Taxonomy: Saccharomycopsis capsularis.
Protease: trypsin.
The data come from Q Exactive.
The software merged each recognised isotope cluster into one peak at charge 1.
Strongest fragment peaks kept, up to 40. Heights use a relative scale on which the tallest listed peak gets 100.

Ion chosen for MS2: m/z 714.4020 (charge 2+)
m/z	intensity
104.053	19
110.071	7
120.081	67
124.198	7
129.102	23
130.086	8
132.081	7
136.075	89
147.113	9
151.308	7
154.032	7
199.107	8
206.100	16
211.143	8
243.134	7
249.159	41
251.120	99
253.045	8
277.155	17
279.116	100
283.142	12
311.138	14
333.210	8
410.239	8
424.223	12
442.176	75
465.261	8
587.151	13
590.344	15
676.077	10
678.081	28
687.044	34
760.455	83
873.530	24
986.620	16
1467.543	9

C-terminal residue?
Lysine (K).

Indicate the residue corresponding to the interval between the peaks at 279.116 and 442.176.
A gap of 163.060 fits tyrosine (Y), residue mass 163.063.

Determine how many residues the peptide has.
Its length is 13 residues.

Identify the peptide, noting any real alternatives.
MFYLIGLGLSSVK
Posterior probability: 0.99
Close rivals: none in contention

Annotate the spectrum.
- 104.05: Imm-M
- 120.08: Imm-F
- 129.10: y1-H2O
- 130.09: y1-NH3
- 136.08: Imm-Y
- 147.11: y1
- 249.16: int. YL-CO
- 251.12: a2
- 277.16: int. YL
- 279.12: b2
- 283.14: int. FY-CO
- 311.14: int. FY
- 333.21: y3
- 424.22: int. FYL
- 442.18: b3
- 590.34: y6
- 760.46: y8
- 873.53: y9
- 986.62: y10

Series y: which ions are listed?
y1, y3, y6, y8, y9 and y10.

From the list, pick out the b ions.
b2 and b3.

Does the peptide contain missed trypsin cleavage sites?
No missed sites.

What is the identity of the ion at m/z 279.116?
It is b2 at m/z 279.116: the first 2 residues (MF), charge 1+.